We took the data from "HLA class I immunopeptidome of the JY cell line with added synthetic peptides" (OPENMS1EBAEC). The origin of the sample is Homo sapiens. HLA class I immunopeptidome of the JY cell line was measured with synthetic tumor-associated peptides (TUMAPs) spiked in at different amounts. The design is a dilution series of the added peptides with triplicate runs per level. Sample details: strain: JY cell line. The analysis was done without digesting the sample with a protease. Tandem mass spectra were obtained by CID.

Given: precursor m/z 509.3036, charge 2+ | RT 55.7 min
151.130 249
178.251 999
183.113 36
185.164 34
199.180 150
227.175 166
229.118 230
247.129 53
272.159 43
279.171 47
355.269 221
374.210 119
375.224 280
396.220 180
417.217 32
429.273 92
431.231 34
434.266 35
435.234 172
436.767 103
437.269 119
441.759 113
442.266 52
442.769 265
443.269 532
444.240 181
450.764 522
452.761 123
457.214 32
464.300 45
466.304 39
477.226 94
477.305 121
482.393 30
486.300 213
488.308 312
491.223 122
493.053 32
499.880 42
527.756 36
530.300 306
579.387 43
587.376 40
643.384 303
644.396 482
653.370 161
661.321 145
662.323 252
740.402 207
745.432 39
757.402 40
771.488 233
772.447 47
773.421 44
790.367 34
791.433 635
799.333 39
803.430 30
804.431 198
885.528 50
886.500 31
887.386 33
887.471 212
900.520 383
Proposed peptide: ILM[+15.9949]GVLKEV, firm
Calculated mass: 1016.5940 Da
Bonds covered: 8 of 8
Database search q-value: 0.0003
Source protein: ATP-dependent RNA helicase DHX15 (DHX15, O43143)
Protein positions: 271-279
Organism: Homo sapiens
Stretches of unproven order: none
Ions assigned:
mz,ion
247.129,y2
375.224,y3
488.308,y4
587.376,y5
644.396,y6
791.433,y7
396.220,y7^2+
452.761,y8^2+
227.175,b2
374.210,b3
431.231,b4
530.300,b5
643.384,b6
900.520,b8
450.764,b8^2+
229.118,y2-18
773.421,y7-18
886.500,y8-18
466.304,b5-64
579.387,b6-64
441.759,b8-18^2+
199.180,a2
477.305,precursor-64^2+
417.217,int LM[+15.9949]GV